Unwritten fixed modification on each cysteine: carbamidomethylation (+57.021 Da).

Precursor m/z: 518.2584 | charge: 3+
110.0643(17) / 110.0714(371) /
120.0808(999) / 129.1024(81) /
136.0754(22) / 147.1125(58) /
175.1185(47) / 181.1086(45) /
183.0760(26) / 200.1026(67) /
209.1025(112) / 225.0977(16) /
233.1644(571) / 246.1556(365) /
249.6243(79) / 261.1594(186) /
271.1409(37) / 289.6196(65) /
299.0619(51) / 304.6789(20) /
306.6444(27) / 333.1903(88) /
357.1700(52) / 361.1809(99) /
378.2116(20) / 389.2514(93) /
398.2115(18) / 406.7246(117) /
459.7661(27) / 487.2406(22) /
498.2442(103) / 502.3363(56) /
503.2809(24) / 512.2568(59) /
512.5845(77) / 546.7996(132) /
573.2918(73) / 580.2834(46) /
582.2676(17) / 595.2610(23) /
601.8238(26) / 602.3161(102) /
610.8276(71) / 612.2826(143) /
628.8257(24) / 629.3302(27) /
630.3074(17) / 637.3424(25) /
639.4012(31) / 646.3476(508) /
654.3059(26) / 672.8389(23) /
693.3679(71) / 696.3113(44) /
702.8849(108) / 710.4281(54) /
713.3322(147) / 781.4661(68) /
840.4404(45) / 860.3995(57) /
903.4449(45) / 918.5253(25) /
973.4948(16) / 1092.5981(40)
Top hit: HAK[GG]ELFTNHDAR
Probability: 0.99
Molecular formula: C66H101N23O21
Calculated monoisotopic mass: 1551.7542 Da
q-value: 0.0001
From protein: Breast cancer anti-estrogen resistance protein 3 homolog (Bcar3, Q9QZK2)
Residues: 534-545
Species: Mus musculus
Neutral mass: 1551.753 Da
Residues whose order the peaks leave open: H1-A2, K3-E4
Explained peaks:
110.0714	imm(H)
120.0808	imm(F)
175.1185	y(1)
181.1086	a(2)
209.1025	b(2)
233.1644	LF-CO internal
246.1556	y(2)
249.6243	y(4)++
261.1594	LF internal
306.6444	y(5)++
357.1700	y(6)++
361.1809	y(3)
487.2406	y(8)++
498.2442	y(4)
512.2568	p-H2O+++
512.5845	p-NH3+++
580.2834	b(4)
595.2610	y(5)-NH3
612.2826	y(5)
654.3059	b(10)++
672.8389	y(10)++
693.3679	b(5)
696.3113	y(6)-NH3
713.3322	y(6)
840.4404	b(6)
860.3995	y(7)
973.4948	y(8)

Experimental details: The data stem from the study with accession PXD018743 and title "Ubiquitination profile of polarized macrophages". This sample is of Mus musculus origin. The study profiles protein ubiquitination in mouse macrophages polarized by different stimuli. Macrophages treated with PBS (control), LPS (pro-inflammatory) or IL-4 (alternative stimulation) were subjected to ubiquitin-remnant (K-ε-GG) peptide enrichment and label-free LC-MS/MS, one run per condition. Sample details: material: macrophages; treatment: interleukin-4; extract: K-ε-GG ubiquitin remnant peptide enrichment. Peptides were generated by digestion with trypsin. Fragmentation: HCD; instrument: Q Exactive.